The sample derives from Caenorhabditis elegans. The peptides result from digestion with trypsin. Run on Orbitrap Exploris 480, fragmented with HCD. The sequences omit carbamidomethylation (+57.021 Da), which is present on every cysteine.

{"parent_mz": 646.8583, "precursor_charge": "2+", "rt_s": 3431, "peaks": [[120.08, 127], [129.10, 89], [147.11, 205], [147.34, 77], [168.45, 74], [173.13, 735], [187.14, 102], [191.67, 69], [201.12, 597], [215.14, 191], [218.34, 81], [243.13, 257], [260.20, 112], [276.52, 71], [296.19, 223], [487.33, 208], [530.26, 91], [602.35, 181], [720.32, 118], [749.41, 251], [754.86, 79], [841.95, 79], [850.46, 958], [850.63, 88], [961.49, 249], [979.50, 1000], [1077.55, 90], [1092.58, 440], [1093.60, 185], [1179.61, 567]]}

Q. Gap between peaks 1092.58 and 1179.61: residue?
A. They sit 87.03 apart, and that matches serine (S) (residue mass 87.03).

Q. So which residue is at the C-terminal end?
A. K, that is, lysine.

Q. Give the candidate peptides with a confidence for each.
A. ISIETFDNLLK, probability 0.99

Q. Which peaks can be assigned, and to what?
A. 120.08 (imm(F)) | 129.10 (y1-H2O) | 147.11 (y1) | 173.13 (a2) | 201.12 (b2) | 215.14 (internal IE-CO) | 243.13 (internal IE) | 260.20 (y2) | 296.19 (b3-H2O) | 487.33 (y4) | 602.35 (y5) | 749.41 (y6) | 850.46 (y7) | 961.49 (y8-H2O) | 979.50 (y8) | 1092.58 (y9) | 1179.61 (y10)

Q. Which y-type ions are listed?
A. y1, y2, y4, y5, y6, y7, y8, y9 and y10.

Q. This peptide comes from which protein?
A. J domain-containing protein (dnj-29, Q9U1V9), residues 358 to 368.

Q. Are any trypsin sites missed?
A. No missed sites.